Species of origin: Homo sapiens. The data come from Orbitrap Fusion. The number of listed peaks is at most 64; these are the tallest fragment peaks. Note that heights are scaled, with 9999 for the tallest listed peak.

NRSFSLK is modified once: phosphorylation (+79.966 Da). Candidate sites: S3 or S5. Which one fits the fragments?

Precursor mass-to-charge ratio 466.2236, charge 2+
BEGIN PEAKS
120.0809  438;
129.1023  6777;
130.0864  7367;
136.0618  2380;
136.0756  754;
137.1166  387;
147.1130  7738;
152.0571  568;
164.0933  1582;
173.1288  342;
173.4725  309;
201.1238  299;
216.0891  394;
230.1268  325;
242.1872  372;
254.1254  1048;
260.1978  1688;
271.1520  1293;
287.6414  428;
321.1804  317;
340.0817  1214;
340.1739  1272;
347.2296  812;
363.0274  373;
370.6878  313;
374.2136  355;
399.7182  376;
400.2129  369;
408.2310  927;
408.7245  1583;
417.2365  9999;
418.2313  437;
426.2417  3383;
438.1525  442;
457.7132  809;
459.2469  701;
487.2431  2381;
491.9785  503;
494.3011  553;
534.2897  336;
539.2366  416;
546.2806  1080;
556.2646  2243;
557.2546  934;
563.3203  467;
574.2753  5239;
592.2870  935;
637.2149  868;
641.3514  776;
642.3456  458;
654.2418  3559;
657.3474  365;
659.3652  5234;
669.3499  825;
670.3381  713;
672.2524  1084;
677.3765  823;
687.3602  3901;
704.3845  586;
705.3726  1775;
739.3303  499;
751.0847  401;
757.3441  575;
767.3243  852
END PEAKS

The site is S3, that is, NRS[Phospho]FSLK. A modification at S3 accounts for y3 at 347.2296, b3 at 438.1525 and y4 at 494.3011, whereas one at S5 does not.

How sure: 99%
Fragment assignments: {"immonium F": 120.08, "y1-H2O": 129.10, "y1-NH3": 130.09, "y1": 147.11, "int. SL-CO": 173.13, "int. SL": 201.12, "y2-H2O": 242.19, "b2-NH3": 254.13, "y2": 260.20, "b2": 271.15, "b5-H3PO4++": 287.64, "b3-H3PO4": 340.17, "y3": 347.23, "p-H3PO4++": 417.24, "b3": 438.15, "p-NH3++": 457.71, "b4-H3PO4": 487.24, "y4": 494.30, "y5-H3PO4": 563.32, "b5-H3PO4": 574.28, "b5-H2O": 654.24, "b5": 672.25, "b6-H3PO4": 687.36, "b6-H2O": 767.32}